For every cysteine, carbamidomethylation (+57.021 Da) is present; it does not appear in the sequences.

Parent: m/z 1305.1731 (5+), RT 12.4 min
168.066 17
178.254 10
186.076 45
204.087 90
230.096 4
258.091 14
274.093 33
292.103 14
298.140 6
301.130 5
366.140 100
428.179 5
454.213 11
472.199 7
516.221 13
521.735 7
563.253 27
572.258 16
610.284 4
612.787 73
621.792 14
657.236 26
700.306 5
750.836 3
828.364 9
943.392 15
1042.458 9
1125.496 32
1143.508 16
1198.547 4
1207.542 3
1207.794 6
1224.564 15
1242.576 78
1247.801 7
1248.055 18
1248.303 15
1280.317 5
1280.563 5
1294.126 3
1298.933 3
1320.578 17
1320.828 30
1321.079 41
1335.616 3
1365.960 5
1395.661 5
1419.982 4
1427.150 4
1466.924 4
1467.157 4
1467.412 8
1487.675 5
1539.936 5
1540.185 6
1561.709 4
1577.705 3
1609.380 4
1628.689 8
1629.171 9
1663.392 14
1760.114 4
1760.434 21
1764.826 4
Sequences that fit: not identified

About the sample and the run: Material from Homo sapiens was analysed. Enzyme used for proteolysis: trypsin. Instrument and fragmentation method: Orbitrap Fusion Lumos, HCD.